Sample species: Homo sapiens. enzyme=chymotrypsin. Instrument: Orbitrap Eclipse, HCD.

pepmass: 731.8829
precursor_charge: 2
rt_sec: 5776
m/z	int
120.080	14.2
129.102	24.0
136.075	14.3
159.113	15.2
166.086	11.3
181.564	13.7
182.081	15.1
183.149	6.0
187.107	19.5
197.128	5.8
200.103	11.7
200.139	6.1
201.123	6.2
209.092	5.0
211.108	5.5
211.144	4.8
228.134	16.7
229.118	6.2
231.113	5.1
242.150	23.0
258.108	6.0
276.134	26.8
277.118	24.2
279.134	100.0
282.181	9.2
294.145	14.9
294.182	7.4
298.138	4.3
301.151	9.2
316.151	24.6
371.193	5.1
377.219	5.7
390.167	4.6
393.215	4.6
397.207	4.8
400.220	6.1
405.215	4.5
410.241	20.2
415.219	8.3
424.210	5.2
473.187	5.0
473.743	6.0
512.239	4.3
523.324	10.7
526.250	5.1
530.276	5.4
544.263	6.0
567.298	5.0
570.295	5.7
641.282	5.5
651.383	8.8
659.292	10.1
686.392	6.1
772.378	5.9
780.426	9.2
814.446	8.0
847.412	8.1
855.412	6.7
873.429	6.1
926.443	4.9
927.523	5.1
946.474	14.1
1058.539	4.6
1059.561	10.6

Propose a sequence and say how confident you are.
AGIYPIAQIQEPY (very strong, 99%)

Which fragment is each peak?
imm Y 136.075; y1 182.081; b3 242.150; y2 279.134; internal PIA 282.181; internal IQE 371.193; a4 377.219; y3-H2O 390.167; b4 405.215; internal PIAQ 410.241; internal PIAQI 523.324; internal PIAQIQ 651.383; b7 686.392; b8 814.446; b9 927.523; y9 1058.539

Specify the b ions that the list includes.
b3, b4, b7, b8 and b9.

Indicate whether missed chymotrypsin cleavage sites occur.
It has none.

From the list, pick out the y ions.
y1, y2 and y9.